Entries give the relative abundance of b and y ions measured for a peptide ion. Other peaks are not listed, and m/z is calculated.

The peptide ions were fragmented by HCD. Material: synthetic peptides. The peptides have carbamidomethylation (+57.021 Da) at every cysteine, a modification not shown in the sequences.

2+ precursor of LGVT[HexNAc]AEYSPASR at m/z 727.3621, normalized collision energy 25
```
	171.113; 9 b2
	175.119; 4 y1
	270.181; 32 b3
	430.241; 52 y4
	517.273; 64 y5
	680.336; 97 y6
	809.379; 100 y7
	880.416; 87 y8
```

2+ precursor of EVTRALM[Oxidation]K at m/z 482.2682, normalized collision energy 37
```
	147.113; 100 y1
	229.118; 9 b2
	294.148; 26 y2
	368.213; 8 y6 2+
	407.232; 8 y3
	409.215; 8 b7 2+
	417.747; 8 y7 2+
	486.267; 22 b4
	557.304; 33 b5
	634.370; 10 y5
	670.388; 73 b6
	735.418; 63 y6
	817.424; 22 b7
```

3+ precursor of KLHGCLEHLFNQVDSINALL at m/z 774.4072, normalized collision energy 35
```
	132.102; 22 y1
	242.186; 9 b2
	245.186; 46 y2
	379.245; 18 b3
	436.267; 4 b4
	488.245; 19 b8 2+
	544.787; 19 b9 2+
	618.321; 20 b10 2+
	675.343; 43 b11 2+
	709.381; 4 b6
	739.372; 100 b12 2+
	788.906; 37 b13 2+
	838.424; 24 b7
	846.420; 60 b14 2+
	889.936; 51 b15 2+
	946.478; 14 b16 2+
	975.483; 12 b8
	1003.499; 15 b17 2+
	1039.018; 12 b18 2+
	1088.567; 13 b9
	1235.635; 7 b10
```

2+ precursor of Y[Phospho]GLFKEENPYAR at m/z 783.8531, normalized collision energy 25
```
	175.119; 34 y1
	246.156; 4 y2
	414.142; 55 b3
	503.751; 14 y8 2+
	506.272; 57 y4
	561.211; 26 b4
	577.285; 87 y9 2+
	620.315; 44 y5
	633.828; 18 y10 2+
	662.338; 7 y11 2+
	689.306; 6 b5
	749.358; 45 y6
	818.348; 20 b6
	878.400; 100 y7
	947.391; 30 b7
	1006.495; 69 y8
	1061.434; 49 b8
	1153.564; 30 y9
	1392.587; 22 b11
```

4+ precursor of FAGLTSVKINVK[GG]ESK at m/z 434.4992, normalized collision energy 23
```
	147.113; 11 y1
	219.113; 43 b2
	234.145; 20 y2
	276.134; 10 b3
	303.166; 3 y4 2+
	311.178; 1 y7 3+
	352.701; 4 y5 2+
	363.187; 22 y3
	386.900; 2 y9 3+
	402.734; 1 b8 2+
	415.910; 6 y10 3+
	449.593; 14 y11 3+
	458.270; 10 b12 3+
	459.276; 2 b9 2+
	466.264; 3 y7 2+
	487.287; 15 y12 3+
	490.266; 4 b5
	501.284; 6 b13 3+
	506.295; 15 y13 3+
	516.298; 10 b10 2+
	529.974; 17 y14 3+
	530.311; 37 y8 2+
	565.832; 3 b11 2+
	577.298; 3 b6
	579.846; 22 y9 2+
	605.325; 21 y4
	623.362; 62 y10 2+
	673.886; 100 y11 2+
	704.394; 2 y5
	730.428; 13 y12 2+
	758.938; 7 y13 2+
	818.437; 2 y6
	931.521; 2 y7
	1031.588; 2 b10
```

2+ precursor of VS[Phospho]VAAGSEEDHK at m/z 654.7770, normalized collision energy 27
```
	147.113; 5 y1
	267.074; 6 b2
	284.172; 26 y2
	366.142; 5 b3
	399.199; 5 y3
	436.691; 9 y8 2+
	437.180; 9 b4
	472.209; 16 y9 2+
	521.744; 10 y10 2+
	528.241; 6 y4
	657.284; 7 y5
	744.316; 17 y6
	801.337; 74 y7
	872.374; 100 y8
	943.412; 86 y9
	1042.480; 8 y10
```

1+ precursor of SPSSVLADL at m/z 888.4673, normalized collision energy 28
```
	132.102; 1 y1
	185.092; 15 b2
	247.129; 9 y2
	272.124; 19 b3
	318.166; 8 y3
	359.156; 35 b4
	431.250; 9 y4
	458.225; 95 b5
	530.318; 4 y5
	571.309; 100 b6
	642.346; 65 b7
	757.373; 72 b8
	801.435; 5 y8
```

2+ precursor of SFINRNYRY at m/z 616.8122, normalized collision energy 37
```
	182.081; 12 y1
	235.108; 100 b2
	338.182; 13 y2
	348.192; 8 b3
	501.246; 10 y3
	526.275; 22 b8 2+
	615.289; 31 y4
	618.336; 13 b5
	732.379; 22 b6
	895.442; 16 b7
```

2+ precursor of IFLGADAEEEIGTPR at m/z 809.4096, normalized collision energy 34
```
	175.119; 11 y1
	261.160; 100 b2
	272.172; 41 y2
	373.219; 9 y3
	374.244; 3 b3
	401.209; 1 y7 2+
	430.241; 33 y4
	543.325; 28 y5
	672.367; 23 y6
	801.410; 33 y7
	930.453; 27 y8
	1001.490; 46 y9
	1116.517; 40 y10
	1187.554; 19 y11
	1244.575; 81 y12
	1245.600; 39 b12
	1357.659; 40 y13
	1504.728; 4 y14
```

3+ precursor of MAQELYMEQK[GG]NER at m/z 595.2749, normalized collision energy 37
```
	175.119; 51 y1
	203.085; 33 b2
	304.162; 22 y2
	330.675; 2 y4 2+
	331.143; 21 b3
	394.704; 2 y5 2+
	418.204; 64 y3
	459.225; 3 y6 2+
	460.186; 16 b4
	524.746; 8 y7 2+
	573.270; 6 b5
	606.277; 8 y8 2+
	660.342; 64 y4
	736.333; 6 b6
	788.401; 81 y5
	917.444; 100 y6
	1048.484; 98 y7
	1211.547; 70 y8
	1324.631; 25 y9
	1453.674; 11 y10
```

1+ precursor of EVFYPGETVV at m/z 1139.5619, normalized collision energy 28
```
	229.118; 8 b2
	376.187; 20 b3
	539.250; 5 b4
	601.319; 100 y6
	636.303; 1 b5
	693.324; 1 b6
	764.383; 18 y7
	822.367; 4 b7
	923.415; 4 b8
	1022.483; 3 b9
```